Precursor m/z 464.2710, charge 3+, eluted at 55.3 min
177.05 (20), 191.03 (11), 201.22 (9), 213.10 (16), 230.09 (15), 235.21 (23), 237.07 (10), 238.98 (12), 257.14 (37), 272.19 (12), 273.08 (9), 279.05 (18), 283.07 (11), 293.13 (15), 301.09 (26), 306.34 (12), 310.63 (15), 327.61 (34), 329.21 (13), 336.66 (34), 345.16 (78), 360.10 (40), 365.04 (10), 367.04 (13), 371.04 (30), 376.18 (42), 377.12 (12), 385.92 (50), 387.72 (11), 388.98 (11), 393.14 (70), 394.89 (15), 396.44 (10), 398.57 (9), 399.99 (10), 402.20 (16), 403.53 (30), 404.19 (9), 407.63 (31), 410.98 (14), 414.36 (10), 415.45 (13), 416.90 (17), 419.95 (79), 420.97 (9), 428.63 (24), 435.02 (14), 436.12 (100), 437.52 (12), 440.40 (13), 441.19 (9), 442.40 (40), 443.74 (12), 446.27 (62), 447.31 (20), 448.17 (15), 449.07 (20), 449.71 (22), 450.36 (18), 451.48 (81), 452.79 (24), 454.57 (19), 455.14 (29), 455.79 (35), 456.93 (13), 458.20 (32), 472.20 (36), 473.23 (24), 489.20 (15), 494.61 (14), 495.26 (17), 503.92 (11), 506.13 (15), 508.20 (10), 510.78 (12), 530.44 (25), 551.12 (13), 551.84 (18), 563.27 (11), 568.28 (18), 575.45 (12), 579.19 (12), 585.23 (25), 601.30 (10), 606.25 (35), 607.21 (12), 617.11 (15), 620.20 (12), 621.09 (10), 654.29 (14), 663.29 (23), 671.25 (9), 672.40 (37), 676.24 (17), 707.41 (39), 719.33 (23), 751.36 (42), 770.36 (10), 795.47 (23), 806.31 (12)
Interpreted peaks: 272.19 y2; 371.04 y3; 472.20 y4; 585.23 y5; 293.13 y5^2; 672.40 y6; 336.66 y6^2; 393.14 y7^2; 450.36 y8^2; 606.25 b3; 719.33 b4; 806.31 b5; 510.78 b7^2; 458.20 prec-18^3; 607.21 b3 M+1
Sequence: (+229.16)-FDNISLTVPR
Estimated confidence: 99%
Explained intensity: 18%; Cleavages seen: 7 of 9; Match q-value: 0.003; Organism: Escherichia coli; Observed mass: 1389.791 Da; Specificity: one end was not made by the enzyme; Residues whose order the peaks leave open: F1-D2, P9-R10

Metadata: Source species: Escherichia coli. Sample conditions: strain: DH5-alpha; material: cell lysate digest; medium: LB broth. enzyme=trypsin. Which instrument and fragmentation? Orbitrap Fusion and CID. Low-resolution MS/MS; allow 0.5 m/z on fragment masses.